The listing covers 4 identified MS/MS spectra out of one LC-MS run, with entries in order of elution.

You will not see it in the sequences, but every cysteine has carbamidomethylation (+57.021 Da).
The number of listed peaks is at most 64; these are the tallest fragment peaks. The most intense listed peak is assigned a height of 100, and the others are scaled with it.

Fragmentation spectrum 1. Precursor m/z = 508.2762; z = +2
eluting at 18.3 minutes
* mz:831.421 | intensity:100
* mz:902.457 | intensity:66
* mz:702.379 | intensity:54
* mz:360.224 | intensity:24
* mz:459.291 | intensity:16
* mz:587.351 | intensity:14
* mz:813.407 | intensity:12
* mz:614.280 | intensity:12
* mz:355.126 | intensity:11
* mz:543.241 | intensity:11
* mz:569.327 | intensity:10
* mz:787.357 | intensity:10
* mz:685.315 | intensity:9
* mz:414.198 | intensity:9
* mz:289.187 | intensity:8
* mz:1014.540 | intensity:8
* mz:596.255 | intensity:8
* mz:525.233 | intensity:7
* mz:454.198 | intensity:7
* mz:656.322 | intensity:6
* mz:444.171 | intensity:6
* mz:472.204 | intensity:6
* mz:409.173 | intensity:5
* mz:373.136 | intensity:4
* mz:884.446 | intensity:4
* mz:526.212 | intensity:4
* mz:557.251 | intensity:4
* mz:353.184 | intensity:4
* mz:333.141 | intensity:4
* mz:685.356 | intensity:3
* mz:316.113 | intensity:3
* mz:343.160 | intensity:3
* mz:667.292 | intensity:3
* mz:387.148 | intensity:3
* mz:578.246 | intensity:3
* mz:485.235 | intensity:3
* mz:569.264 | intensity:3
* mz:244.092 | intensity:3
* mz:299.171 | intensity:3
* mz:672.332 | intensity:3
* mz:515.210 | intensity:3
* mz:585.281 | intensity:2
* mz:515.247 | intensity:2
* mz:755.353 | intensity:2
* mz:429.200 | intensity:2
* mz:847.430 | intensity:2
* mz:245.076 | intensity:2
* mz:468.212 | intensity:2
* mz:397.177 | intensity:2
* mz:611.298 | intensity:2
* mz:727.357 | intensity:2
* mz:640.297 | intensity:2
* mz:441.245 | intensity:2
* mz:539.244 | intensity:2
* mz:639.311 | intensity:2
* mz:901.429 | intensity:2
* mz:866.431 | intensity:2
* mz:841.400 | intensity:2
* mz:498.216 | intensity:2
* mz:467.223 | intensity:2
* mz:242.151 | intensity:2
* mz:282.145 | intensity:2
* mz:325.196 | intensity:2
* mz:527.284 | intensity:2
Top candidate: LAEDQVAAAK
ID confidence: 99%
Next best: none close
Backbone bonds with an ion: 7 of 9
Annotation:
* mz:831.421 | intensity:100 | ion:y8
* mz:902.457 | intensity:66 | ion:y9
* mz:702.379 | intensity:54 | ion:y7
* mz:360.224 | intensity:24 | ion:y4
* mz:459.291 | intensity:16 | ion:y5
* mz:587.351 | intensity:14 | ion:y6
* mz:813.407 | intensity:12 | ion:y8-H2O
* mz:614.280 | intensity:12 | ion:unknown
* mz:355.126 | intensity:11 | ion:internal EDQ-H2O
* mz:543.241 | intensity:11 | ion:unknown
* mz:569.327 | intensity:10 | ion:unknown
* mz:787.357 | intensity:10 | ion:unknown
* mz:685.315 | intensity:9 | ion:unknown
* mz:414.198 | intensity:9 | ion:internal DQVA
* mz:289.187 | intensity:8 | ion:y3
* mz:1014.540 | intensity:8 | ion:unknown
* mz:596.255 | intensity:8 | ion:unknown
* mz:525.233 | intensity:7 | ion:unknown
* mz:454.198 | intensity:7 | ion:unknown
* mz:656.322 | intensity:6 | ion:b6
* mz:444.171 | intensity:6 | ion:internal AEDQ
* mz:472.204 | intensity:6 | ion:internal EDQV
* mz:409.173 | intensity:5 | ion:unknown
* mz:373.136 | intensity:4 | ion:internal EDQ
* mz:884.446 | intensity:4 | ion:y9-H2O
* mz:526.212 | intensity:4 | ion:unknown
* mz:557.251 | intensity:4 | ion:b5
* mz:353.184 | intensity:4 | ion:unknown
* mz:333.141 | intensity:4 | ion:unknown
* mz:685.356 | intensity:3 | ion:y7-NH3
* mz:316.113 | intensity:3 | ion:internal AED
* mz:343.160 | intensity:3 | ion:internal DQV
* mz:667.292 | intensity:3 | ion:unknown
* mz:387.148 | intensity:3 | ion:unknown
* mz:578.246 | intensity:3 | ion:unknown
* mz:485.235 | intensity:3 | ion:unknown
* mz:569.264 | intensity:3 | ion:unknown
* mz:244.092 | intensity:3 | ion:internal DQ
* mz:299.171 | intensity:3 | ion:internal QVA
* mz:672.332 | intensity:3 | ion:unknown
* mz:515.210 | intensity:3 | ion:unknown
* mz:585.281 | intensity:2 | ion:unknown
* mz:515.247 | intensity:2 | ion:unknown
* mz:755.353 | intensity:2 | ion:unknown
* mz:429.200 | intensity:2 | ion:b4
* mz:847.430 | intensity:2 | ion:unknown
* mz:245.076 | intensity:2 | ion:internal ED
* mz:468.212 | intensity:2 | ion:unknown
* mz:397.177 | intensity:2 | ion:unknown
* mz:611.298 | intensity:2 | ion:unknown
* mz:727.357 | intensity:2 | ion:b7
* mz:640.297 | intensity:2 | ion:unknown
* mz:441.245 | intensity:2 | ion:unknown
* mz:539.244 | intensity:2 | ion:b5-H2O
* mz:639.311 | intensity:2 | ion:unknown
* mz:901.429 | intensity:2 | ion:unknown
* mz:866.431 | intensity:2 | ion:unknown
* mz:841.400 | intensity:2 | ion:unknown
* mz:498.216 | intensity:2 | ion:unknown
* mz:467.223 | intensity:2 | ion:unknown
* mz:242.151 | intensity:2 | ion:internal VAA
* mz:282.145 | intensity:2 | ion:unknown
* mz:325.196 | intensity:2 | ion:unknown
* mz:527.284 | intensity:2 | ion:unknown

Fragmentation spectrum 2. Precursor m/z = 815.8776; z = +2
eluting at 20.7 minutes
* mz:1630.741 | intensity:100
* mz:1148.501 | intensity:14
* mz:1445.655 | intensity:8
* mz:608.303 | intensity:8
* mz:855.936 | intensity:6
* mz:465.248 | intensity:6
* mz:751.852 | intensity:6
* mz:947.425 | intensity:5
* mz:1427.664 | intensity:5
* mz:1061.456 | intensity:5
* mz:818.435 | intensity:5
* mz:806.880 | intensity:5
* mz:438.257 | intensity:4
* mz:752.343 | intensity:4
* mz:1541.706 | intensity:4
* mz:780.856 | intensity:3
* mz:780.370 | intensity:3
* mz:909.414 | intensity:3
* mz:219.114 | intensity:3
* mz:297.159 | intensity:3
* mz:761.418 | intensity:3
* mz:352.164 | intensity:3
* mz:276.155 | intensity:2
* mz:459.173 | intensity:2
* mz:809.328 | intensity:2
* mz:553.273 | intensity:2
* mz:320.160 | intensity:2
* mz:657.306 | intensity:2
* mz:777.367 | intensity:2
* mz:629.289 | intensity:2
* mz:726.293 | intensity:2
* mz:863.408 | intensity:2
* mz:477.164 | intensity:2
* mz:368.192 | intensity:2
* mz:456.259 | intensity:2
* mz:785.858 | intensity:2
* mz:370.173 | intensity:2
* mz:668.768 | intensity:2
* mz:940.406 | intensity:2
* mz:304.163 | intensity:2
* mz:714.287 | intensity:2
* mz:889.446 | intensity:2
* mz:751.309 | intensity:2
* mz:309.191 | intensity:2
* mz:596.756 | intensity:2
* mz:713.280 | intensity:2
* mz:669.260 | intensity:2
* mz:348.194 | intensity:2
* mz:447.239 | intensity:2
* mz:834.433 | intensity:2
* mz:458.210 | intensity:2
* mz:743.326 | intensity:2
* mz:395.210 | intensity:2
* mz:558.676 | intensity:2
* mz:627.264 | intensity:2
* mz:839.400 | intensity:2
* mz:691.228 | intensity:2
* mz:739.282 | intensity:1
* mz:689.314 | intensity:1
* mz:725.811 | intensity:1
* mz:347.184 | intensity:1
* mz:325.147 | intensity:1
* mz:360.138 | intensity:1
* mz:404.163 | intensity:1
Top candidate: AGGPSISNSHDNFAEK
ID confidence: 99%
Next best: none close
Backbone bonds with an ion: 9 of 15
Annotation:
* mz:1630.741 | intensity:100 | ion:p
* mz:1148.501 | intensity:14 | ion:y10
* mz:1445.655 | intensity:8 | ion:y13
* mz:608.303 | intensity:8 | ion:y5
* mz:855.936 | intensity:6 | ion:unknown
* mz:465.248 | intensity:6 | ion:b6-H2O
* mz:751.852 | intensity:6 | ion:y14++
* mz:947.425 | intensity:5 | ion:y8
* mz:1427.664 | intensity:5 | ion:y13-H2O
* mz:1061.456 | intensity:5 | ion:y9
* mz:818.435 | intensity:5 | ion:unknown
* mz:806.880 | intensity:5 | ion:p-H2O++
* mz:438.257 | intensity:4 | ion:unknown
* mz:752.343 | intensity:4 | ion:unknown
* mz:1541.706 | intensity:4 | ion:y15-H2O
* mz:780.856 | intensity:3 | ion:unknown
* mz:780.370 | intensity:3 | ion:y15++
* mz:909.414 | intensity:3 | ion:unknown
* mz:219.114 | intensity:3 | ion:unknown
* mz:297.159 | intensity:3 | ion:unknown
* mz:761.418 | intensity:3 | ion:unknown
* mz:352.164 | intensity:3 | ion:b5-H2O
* mz:276.155 | intensity:2 | ion:y2
* mz:459.173 | intensity:2 | ion:unknown
* mz:809.328 | intensity:2 | ion:unknown
* mz:553.273 | intensity:2 | ion:unknown
* mz:320.160 | intensity:2 | ion:unknown
* mz:657.306 | intensity:2 | ion:unknown
* mz:777.367 | intensity:2 | ion:unknown
* mz:629.289 | intensity:2 | ion:unknown
* mz:726.293 | intensity:2 | ion:unknown
* mz:863.408 | intensity:2 | ion:unknown
* mz:477.164 | intensity:2 | ion:unknown
* mz:368.192 | intensity:2 | ion:unknown
* mz:456.259 | intensity:2 | ion:unknown
* mz:785.858 | intensity:2 | ion:unknown
* mz:370.173 | intensity:2 | ion:b5
* mz:668.768 | intensity:2 | ion:unknown
* mz:940.406 | intensity:2 | ion:unknown
* mz:304.163 | intensity:2 | ion:unknown
* mz:714.287 | intensity:2 | ion:unknown
* mz:889.446 | intensity:2 | ion:unknown
* mz:751.309 | intensity:2 | ion:unknown
* mz:309.191 | intensity:2 | ion:unknown
* mz:596.756 | intensity:2 | ion:unknown
* mz:713.280 | intensity:2 | ion:unknown
* mz:669.260 | intensity:2 | ion:unknown
* mz:348.194 | intensity:2 | ion:unknown
* mz:447.239 | intensity:2 | ion:unknown
* mz:834.433 | intensity:2 | ion:unknown
* mz:458.210 | intensity:2 | ion:unknown
* mz:743.326 | intensity:2 | ion:y14-NH3++
* mz:395.210 | intensity:2 | ion:unknown
* mz:558.676 | intensity:2 | ion:unknown
* mz:627.264 | intensity:2 | ion:unknown
* mz:839.400 | intensity:2 | ion:unknown
* mz:691.228 | intensity:2 | ion:unknown
* mz:739.282 | intensity:1 | ion:unknown
* mz:689.314 | intensity:1 | ion:unknown
* mz:725.811 | intensity:1 | ion:unknown
* mz:347.184 | intensity:1 | ion:unknown
* mz:325.147 | intensity:1 | ion:unknown
* mz:360.138 | intensity:1 | ion:unknown
* mz:404.163 | intensity:1 | ion:unknown

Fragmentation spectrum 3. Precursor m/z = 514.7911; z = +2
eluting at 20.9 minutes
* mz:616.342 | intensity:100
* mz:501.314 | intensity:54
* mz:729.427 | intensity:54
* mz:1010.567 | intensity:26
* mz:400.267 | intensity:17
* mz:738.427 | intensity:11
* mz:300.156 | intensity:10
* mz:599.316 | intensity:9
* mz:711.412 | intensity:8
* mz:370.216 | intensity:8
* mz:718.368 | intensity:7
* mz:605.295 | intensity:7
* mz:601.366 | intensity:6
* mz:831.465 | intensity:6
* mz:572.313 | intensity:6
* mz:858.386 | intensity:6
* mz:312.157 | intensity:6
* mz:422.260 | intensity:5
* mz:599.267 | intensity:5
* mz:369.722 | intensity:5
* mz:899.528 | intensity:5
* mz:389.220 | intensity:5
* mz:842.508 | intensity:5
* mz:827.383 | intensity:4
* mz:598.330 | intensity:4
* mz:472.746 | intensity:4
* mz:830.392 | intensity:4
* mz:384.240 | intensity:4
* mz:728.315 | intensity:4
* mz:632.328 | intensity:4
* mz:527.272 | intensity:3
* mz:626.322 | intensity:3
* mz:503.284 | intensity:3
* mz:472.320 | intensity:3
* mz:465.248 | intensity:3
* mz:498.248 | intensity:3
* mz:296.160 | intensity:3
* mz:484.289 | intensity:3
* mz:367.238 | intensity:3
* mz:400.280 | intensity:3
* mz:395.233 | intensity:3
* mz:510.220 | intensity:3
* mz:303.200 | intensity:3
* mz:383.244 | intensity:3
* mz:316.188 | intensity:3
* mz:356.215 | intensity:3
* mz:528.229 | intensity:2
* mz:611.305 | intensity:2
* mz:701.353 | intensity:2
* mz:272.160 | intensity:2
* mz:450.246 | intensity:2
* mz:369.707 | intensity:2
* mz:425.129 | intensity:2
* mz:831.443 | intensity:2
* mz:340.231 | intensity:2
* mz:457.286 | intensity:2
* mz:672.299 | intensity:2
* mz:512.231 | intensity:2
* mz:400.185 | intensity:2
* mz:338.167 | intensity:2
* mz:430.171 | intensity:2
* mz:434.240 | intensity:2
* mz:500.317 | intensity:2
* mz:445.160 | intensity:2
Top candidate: EGLIDTPKR
ID confidence: 99%
Next best: none close
Backbone bonds with an ion: 6 of 8
Annotation:
* mz:616.342 | intensity:100 | ion:y5
* mz:501.314 | intensity:54 | ion:y4
* mz:729.427 | intensity:54 | ion:y6
* mz:1010.567 | intensity:26 | ion:unknown
* mz:400.267 | intensity:17 | ion:y3
* mz:738.427 | intensity:11 | ion:unknown
* mz:300.156 | intensity:10 | ion:b3
* mz:599.316 | intensity:9 | ion:y5-NH3
* mz:711.412 | intensity:8 | ion:y6-H2O
* mz:370.216 | intensity:8 | ion:unknown
* mz:718.368 | intensity:7 | ion:unknown
* mz:605.295 | intensity:7 | ion:unknown
* mz:601.366 | intensity:6 | ion:unknown
* mz:831.465 | intensity:6 | ion:unknown
* mz:572.313 | intensity:6 | ion:unknown
* mz:858.386 | intensity:6 | ion:unknown
* mz:312.157 | intensity:6 | ion:unknown
* mz:422.260 | intensity:5 | ion:unknown
* mz:599.267 | intensity:5 | ion:unknown
* mz:369.722 | intensity:5 | ion:unknown
* mz:899.528 | intensity:5 | ion:y8
* mz:389.220 | intensity:5 | ion:unknown
* mz:842.508 | intensity:5 | ion:y7
* mz:827.383 | intensity:4 | ion:unknown
* mz:598.330 | intensity:4 | ion:y5-H2O
* mz:472.746 | intensity:4 | ion:unknown
* mz:830.392 | intensity:4 | ion:unknown
* mz:384.240 | intensity:4 | ion:unknown
* mz:728.315 | intensity:4 | ion:unknown
* mz:632.328 | intensity:4 | ion:unknown
* mz:527.272 | intensity:3 | ion:unknown
* mz:626.322 | intensity:3 | ion:unknown
* mz:503.284 | intensity:3 | ion:unknown
* mz:472.320 | intensity:3 | ion:unknown
* mz:465.248 | intensity:3 | ion:unknown
* mz:498.248 | intensity:3 | ion:unknown
* mz:296.160 | intensity:3 | ion:unknown
* mz:484.289 | intensity:3 | ion:y4-NH3
* mz:367.238 | intensity:3 | ion:unknown
* mz:400.280 | intensity:3 | ion:unknown
* mz:395.233 | intensity:3 | ion:b4-H2O
* mz:510.220 | intensity:3 | ion:unknown
* mz:303.200 | intensity:3 | ion:unknown
* mz:383.244 | intensity:3 | ion:y3-NH3
* mz:316.188 | intensity:3 | ion:unknown
* mz:356.215 | intensity:3 | ion:y6-H2O++
* mz:528.229 | intensity:2 | ion:unknown
* mz:611.305 | intensity:2 | ion:b6-H2O
* mz:701.353 | intensity:2 | ion:unknown
* mz:272.160 | intensity:2 | ion:a3
* mz:450.246 | intensity:2 | ion:unknown
* mz:369.707 | intensity:2 | ion:unknown
* mz:425.129 | intensity:2 | ion:unknown
* mz:831.443 | intensity:2 | ion:unknown
* mz:340.231 | intensity:2 | ion:unknown
* mz:457.286 | intensity:2 | ion:unknown
* mz:672.299 | intensity:2 | ion:unknown
* mz:512.231 | intensity:2 | ion:unknown
* mz:400.185 | intensity:2 | ion:unknown
* mz:338.167 | intensity:2 | ion:unknown
* mz:430.171 | intensity:2 | ion:unknown
* mz:434.240 | intensity:2 | ion:unknown
* mz:500.317 | intensity:2 | ion:unknown
* mz:445.160 | intensity:2 | ion:unknown

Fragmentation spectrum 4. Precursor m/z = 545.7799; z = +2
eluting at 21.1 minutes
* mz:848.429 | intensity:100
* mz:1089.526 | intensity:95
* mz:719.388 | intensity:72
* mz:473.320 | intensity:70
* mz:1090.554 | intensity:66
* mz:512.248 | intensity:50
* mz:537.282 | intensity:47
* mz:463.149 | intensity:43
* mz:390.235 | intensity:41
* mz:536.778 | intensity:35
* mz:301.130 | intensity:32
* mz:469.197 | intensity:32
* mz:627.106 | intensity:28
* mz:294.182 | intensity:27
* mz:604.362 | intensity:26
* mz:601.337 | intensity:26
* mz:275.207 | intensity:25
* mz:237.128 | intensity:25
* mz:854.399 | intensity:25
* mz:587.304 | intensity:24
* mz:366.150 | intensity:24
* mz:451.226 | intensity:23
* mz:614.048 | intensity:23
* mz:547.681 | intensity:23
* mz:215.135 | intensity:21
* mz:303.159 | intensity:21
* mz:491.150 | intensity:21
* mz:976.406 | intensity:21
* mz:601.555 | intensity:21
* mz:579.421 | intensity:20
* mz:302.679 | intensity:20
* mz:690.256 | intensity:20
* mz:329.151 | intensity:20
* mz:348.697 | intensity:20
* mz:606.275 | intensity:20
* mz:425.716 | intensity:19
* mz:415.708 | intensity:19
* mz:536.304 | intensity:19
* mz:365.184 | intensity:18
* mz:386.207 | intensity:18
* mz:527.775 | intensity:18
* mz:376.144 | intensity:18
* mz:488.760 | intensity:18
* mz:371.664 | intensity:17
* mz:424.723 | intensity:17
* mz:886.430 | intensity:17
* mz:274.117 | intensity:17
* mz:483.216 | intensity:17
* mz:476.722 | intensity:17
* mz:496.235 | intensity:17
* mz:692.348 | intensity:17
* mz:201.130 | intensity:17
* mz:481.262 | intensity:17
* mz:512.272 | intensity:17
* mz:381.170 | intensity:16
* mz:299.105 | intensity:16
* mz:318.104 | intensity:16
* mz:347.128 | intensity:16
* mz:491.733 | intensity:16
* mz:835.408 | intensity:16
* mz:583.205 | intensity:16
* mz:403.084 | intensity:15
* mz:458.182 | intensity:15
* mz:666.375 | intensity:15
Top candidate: ELEDMAVKR
ID confidence: 98%
Next best: none close
Backbone bonds with an ion: 5 of 8
Annotation:
* mz:848.429 | intensity:100 | ion:y7
* mz:1089.526 | intensity:95 | ion:unknown
* mz:719.388 | intensity:72 | ion:y6
* mz:473.320 | intensity:70 | ion:y4
* mz:1090.554 | intensity:66 | ion:p
* mz:512.248 | intensity:50 | ion:unknown
* mz:537.282 | intensity:47 | ion:p-H2O++ isotope
* mz:463.149 | intensity:43 | ion:unknown
* mz:390.235 | intensity:41 | ion:unknown
* mz:536.778 | intensity:35 | ion:p-H2O++
* mz:301.130 | intensity:32 | ion:unknown
* mz:469.197 | intensity:32 | ion:b4-H2O
* mz:627.106 | intensity:28 | ion:unknown
* mz:294.182 | intensity:27 | ion:unknown
* mz:604.362 | intensity:26 | ion:y5
* mz:601.337 | intensity:26 | ion:unknown
* mz:275.207 | intensity:25 | ion:unknown
* mz:237.128 | intensity:25 | ion:unknown
* mz:854.399 | intensity:25 | ion:unknown
* mz:587.304 | intensity:24 | ion:unknown
* mz:366.150 | intensity:24 | ion:unknown
* mz:451.226 | intensity:23 | ion:unknown
* mz:614.048 | intensity:23 | ion:unknown
* mz:547.681 | intensity:23 | ion:unknown
* mz:215.135 | intensity:21 | ion:unknown
* mz:303.159 | intensity:21 | ion:unknown
* mz:491.150 | intensity:21 | ion:unknown
* mz:976.406 | intensity:21 | ion:unknown
* mz:601.555 | intensity:21 | ion:unknown
* mz:579.421 | intensity:20 | ion:unknown
* mz:302.679 | intensity:20 | ion:unknown
* mz:690.256 | intensity:20 | ion:unknown
* mz:329.151 | intensity:20 | ion:unknown
* mz:348.697 | intensity:20 | ion:unknown
* mz:606.275 | intensity:20 | ion:unknown
* mz:425.716 | intensity:19 | ion:unknown
* mz:415.708 | intensity:19 | ion:unknown
* mz:536.304 | intensity:19 | ion:unknown
* mz:365.184 | intensity:18 | ion:unknown
* mz:386.207 | intensity:18 | ion:unknown
* mz:527.775 | intensity:18 | ion:unknown
* mz:376.144 | intensity:18 | ion:unknown
* mz:488.760 | intensity:18 | ion:unknown
* mz:371.664 | intensity:17 | ion:unknown
* mz:424.723 | intensity:17 | ion:y7++
* mz:886.430 | intensity:17 | ion:unknown
* mz:274.117 | intensity:17 | ion:unknown
* mz:483.216 | intensity:17 | ion:unknown
* mz:476.722 | intensity:17 | ion:unknown
* mz:496.235 | intensity:17 | ion:unknown
* mz:692.348 | intensity:17 | ion:unknown
* mz:201.130 | intensity:17 | ion:unknown
* mz:481.262 | intensity:17 | ion:y8++
* mz:512.272 | intensity:17 | ion:unknown
* mz:381.170 | intensity:16 | ion:unknown
* mz:299.105 | intensity:16 | ion:unknown
* mz:318.104 | intensity:16 | ion:unknown
* mz:347.128 | intensity:16 | ion:unknown
* mz:491.733 | intensity:16 | ion:unknown
* mz:835.408 | intensity:16 | ion:unknown
* mz:583.205 | intensity:16 | ion:unknown
* mz:403.084 | intensity:15 | ion:unknown
* mz:458.182 | intensity:15 | ion:unknown
* mz:666.375 | intensity:15 | ion:unknown

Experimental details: The sample is from Caulobacter vibrioides NA1000. Recorded for this sample: strain: NA1000; material: whole cells. Enzyme: trypsin. Mass spectrometer: timsTOF Pro.